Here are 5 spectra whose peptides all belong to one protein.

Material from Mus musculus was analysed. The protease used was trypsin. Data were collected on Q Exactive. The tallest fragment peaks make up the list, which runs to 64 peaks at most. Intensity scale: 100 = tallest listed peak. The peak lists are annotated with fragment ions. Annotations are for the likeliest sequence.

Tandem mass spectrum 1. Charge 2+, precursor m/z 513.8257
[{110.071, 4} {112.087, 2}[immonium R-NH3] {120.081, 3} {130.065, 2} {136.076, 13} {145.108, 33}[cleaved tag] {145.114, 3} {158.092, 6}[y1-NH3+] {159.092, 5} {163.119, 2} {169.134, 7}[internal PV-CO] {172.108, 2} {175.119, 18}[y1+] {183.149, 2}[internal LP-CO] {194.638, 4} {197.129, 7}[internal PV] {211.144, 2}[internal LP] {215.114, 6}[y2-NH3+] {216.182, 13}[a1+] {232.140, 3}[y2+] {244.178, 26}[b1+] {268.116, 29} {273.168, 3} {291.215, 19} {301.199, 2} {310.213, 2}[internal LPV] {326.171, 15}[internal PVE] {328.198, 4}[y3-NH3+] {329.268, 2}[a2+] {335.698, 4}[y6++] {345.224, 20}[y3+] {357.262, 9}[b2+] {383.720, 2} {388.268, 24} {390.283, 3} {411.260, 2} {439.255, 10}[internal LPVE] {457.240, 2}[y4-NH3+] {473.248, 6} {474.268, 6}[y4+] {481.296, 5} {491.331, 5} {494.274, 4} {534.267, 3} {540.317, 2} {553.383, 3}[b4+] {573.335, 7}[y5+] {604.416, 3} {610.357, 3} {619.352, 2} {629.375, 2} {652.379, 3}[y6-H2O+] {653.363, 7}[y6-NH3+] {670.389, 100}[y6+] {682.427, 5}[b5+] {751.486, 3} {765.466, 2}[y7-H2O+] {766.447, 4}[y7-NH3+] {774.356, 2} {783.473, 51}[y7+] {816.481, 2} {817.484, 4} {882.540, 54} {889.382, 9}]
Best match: (+144.10)-VLPVELGR - 0.99

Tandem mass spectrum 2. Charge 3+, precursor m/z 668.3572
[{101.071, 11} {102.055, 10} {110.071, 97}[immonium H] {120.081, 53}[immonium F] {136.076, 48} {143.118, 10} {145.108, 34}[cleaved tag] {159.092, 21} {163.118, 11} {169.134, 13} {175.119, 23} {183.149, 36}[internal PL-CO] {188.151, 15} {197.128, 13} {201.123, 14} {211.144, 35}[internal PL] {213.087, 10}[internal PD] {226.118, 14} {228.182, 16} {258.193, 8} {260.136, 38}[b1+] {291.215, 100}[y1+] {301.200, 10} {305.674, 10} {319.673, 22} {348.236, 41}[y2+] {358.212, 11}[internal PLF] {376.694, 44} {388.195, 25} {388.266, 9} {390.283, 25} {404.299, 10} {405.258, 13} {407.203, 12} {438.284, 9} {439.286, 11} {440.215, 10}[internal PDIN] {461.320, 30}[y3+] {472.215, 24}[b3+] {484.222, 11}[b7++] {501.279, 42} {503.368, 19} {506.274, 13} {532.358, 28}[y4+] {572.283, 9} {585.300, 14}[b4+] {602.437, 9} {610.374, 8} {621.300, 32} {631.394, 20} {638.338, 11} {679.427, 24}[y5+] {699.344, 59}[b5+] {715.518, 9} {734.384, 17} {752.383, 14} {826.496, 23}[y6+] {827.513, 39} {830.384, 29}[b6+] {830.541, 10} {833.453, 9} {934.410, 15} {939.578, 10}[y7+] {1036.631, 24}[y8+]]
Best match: (+144.10)-DPDINMHPLFFALGK(+144.10) - 0.99

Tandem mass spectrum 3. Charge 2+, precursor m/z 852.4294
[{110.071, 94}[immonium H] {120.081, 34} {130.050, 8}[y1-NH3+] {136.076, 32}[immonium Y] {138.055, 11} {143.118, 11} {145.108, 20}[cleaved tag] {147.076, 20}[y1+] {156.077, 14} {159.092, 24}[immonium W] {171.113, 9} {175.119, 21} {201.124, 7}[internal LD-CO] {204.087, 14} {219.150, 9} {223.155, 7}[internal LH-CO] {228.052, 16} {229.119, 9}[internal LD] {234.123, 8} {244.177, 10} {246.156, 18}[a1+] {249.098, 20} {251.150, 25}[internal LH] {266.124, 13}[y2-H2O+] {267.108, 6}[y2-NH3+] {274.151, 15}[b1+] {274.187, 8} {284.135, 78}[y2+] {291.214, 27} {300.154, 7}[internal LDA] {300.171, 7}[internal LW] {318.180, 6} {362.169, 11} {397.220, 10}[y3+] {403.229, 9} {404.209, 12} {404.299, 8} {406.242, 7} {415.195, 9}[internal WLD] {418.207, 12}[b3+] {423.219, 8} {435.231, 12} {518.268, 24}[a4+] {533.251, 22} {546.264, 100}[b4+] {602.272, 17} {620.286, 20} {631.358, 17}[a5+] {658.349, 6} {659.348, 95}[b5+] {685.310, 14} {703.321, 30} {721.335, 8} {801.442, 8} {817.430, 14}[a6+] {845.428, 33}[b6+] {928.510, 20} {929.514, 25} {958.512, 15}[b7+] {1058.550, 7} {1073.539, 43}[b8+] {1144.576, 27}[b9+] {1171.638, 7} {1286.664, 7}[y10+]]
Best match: (+144.10)-ESGQLWLDAYLHQ - 0.99

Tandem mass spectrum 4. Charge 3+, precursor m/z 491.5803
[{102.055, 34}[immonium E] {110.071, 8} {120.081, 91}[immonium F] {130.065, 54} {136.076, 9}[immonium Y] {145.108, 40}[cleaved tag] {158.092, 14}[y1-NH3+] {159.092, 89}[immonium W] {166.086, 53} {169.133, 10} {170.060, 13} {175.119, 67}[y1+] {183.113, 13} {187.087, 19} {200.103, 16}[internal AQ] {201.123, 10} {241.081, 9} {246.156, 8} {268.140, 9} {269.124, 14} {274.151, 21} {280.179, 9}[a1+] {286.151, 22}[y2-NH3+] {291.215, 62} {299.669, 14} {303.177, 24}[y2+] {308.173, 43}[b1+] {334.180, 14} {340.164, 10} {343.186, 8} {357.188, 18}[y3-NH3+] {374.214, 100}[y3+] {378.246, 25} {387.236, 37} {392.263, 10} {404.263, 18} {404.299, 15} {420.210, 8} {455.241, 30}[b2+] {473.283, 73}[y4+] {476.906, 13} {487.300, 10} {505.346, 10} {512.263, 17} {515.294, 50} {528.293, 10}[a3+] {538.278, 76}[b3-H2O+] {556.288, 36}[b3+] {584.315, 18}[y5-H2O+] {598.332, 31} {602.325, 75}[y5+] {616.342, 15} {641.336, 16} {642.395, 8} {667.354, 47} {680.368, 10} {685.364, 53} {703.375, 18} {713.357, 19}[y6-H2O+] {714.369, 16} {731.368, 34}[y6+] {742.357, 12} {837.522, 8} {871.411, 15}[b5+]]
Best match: (+144.10)-YFTWEEVAQR - 0.99

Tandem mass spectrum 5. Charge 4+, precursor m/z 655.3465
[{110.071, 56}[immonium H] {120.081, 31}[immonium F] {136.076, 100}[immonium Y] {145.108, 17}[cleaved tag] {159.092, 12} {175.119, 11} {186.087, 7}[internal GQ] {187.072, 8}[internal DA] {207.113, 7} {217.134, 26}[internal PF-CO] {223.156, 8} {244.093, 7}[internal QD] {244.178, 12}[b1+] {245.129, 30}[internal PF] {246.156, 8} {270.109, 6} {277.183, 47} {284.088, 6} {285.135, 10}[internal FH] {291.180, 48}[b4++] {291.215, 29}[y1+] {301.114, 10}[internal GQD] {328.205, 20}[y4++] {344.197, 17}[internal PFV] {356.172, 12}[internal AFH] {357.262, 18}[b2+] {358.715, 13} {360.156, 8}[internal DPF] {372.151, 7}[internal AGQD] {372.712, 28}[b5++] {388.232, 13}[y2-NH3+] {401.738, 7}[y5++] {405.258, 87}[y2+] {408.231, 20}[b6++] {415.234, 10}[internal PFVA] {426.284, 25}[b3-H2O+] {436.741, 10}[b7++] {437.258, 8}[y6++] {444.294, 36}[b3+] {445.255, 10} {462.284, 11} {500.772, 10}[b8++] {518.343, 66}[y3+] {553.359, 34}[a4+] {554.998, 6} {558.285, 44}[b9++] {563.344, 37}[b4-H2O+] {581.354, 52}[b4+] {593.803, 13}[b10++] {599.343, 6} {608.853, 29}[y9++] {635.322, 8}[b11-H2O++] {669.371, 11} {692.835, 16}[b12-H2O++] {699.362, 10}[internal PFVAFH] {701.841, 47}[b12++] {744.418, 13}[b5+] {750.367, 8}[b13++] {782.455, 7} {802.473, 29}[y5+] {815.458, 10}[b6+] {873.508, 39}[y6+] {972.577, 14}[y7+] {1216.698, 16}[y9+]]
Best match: (+144.10)-VISHYAGQDATDPFVAFHINK(+144.10) - 0.99

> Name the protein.
Acyl-CoA (8-3)-desaturase (Fads1, Q920L1).

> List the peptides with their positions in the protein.
YFTWEEVAQR (21-30), VISHYAGQDATDPFVAFHINK (61-81), DPDINMHPLFFALGK (232-246), VLPVELGR (247-254), ESGQLWLDAYLHQ (435-447).

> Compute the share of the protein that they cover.
In residues: 67 of 447, or 15%.